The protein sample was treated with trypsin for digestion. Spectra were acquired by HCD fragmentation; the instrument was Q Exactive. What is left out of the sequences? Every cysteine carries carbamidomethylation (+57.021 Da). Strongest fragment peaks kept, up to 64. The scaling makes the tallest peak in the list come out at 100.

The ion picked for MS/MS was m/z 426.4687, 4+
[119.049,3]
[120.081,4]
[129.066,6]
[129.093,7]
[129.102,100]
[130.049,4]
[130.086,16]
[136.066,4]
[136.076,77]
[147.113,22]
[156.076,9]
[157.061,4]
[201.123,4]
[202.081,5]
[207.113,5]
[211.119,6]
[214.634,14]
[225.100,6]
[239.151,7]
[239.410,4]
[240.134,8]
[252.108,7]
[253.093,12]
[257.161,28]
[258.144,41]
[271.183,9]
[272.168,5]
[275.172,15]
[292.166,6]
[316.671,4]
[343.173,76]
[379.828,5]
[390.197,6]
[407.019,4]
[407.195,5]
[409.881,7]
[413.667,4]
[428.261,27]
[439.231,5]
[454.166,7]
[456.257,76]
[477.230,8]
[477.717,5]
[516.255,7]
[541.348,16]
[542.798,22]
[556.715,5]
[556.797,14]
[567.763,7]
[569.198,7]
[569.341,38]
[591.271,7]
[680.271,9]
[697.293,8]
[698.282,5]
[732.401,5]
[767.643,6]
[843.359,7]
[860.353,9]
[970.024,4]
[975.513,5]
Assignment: ARDLLYKDHNSDQK
Confidence in the match: 99%
Competing matches: none close
Modifications: none | Molecular formula: C72H115N23O25 | Calculated monoisotopic mass: 1701.8434 Da | Precursor mass error: +1.3 ppm | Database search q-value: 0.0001 | Residues whose order the peaks leave open: A1-D3, D8-H9
Labelled peaks:
* 129.102 = y1-H2O+
* 136.076 = imm Y
* 343.173 = b3+
* 456.257 = b4+
* 258.144 = y2-NH3+
* 569.341 = b5+
* 257.161 = y2-H2O+
* 428.261 = a4+
* 147.113 = y1+
* 541.348 = a5+
* 130.086 = y1-NH3+
* 275.172 = y2+
* 556.797 = b9++
* 253.093 = internal DH
* 477.230 = y4+
* 454.166 = internal DHNS
* 252.108 = internal HN
* 591.271 = y5+
* 567.763 = y9++
* 843.359 = y7+
* 390.197 = y3+
* 211.119 = b2-NH3+
* 225.100 = internal DH-CO
* 292.166 = internal YK
* 732.401 = b6+
* 439.231 = b4-NH3+
* 477.717 = y8-NH3++
* 202.081 = internal NS
* 407.195 = internal YKD
* 413.667 = y7-NH3++